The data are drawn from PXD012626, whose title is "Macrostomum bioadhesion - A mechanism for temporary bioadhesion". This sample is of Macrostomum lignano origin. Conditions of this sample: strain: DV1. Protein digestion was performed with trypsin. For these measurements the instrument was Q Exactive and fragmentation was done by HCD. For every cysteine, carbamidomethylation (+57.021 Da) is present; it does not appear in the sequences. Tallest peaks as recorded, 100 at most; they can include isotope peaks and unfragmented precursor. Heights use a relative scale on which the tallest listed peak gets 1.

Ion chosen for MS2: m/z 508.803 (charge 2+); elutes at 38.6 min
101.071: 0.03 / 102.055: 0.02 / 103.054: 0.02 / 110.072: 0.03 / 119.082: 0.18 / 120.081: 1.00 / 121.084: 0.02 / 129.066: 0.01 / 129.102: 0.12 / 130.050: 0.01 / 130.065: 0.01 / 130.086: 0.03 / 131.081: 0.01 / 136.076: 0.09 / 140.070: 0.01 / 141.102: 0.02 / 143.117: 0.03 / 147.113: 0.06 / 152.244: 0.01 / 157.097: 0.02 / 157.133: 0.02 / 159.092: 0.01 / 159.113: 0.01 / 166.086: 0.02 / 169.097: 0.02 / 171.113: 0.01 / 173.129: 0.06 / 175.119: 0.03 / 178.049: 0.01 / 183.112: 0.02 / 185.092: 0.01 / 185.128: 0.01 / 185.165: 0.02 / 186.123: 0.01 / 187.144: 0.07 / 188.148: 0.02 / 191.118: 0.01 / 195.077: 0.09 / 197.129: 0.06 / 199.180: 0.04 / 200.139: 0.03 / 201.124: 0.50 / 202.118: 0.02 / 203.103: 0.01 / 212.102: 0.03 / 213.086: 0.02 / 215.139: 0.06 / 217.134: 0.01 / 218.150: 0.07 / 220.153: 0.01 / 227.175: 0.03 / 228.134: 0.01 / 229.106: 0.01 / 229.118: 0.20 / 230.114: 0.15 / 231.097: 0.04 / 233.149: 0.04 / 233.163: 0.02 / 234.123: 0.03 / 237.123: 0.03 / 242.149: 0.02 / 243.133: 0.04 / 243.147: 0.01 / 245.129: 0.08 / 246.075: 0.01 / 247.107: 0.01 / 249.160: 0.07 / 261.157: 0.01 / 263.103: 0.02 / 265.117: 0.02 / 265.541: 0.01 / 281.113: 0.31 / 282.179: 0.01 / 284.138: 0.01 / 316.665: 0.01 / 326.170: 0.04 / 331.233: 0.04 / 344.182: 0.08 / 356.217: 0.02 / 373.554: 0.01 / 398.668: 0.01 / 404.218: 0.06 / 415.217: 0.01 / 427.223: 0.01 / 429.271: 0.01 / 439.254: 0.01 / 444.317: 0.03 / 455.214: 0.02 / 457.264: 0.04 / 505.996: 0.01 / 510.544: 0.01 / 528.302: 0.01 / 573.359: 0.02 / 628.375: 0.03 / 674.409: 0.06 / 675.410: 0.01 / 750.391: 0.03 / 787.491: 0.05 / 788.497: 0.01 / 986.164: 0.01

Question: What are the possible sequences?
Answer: TQLTELLAK, probability 0.99

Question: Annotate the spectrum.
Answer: 201.124 y2-NH3, 230.114 b2, 129.102 y1-H2O, 344.182 internal LTE, 218.150 y2, 674.409 y6, 147.113 y1, 787.491 y7, 457.264 internal LTEL, 326.170 b3-NH3, 331.233 y3, 444.317 y4, 212.102 b2-H2O, 130.086 y1-NH3, 101.071 imm Q, 200.139 y2-H2O, 573.359 y5, 202.118 a2, 356.217 internal ELL, 102.055 imm E, 213.086 b2-NH3, 788.497 y7 iso1, 675.410 y6 iso1, 427.223 b4-NH3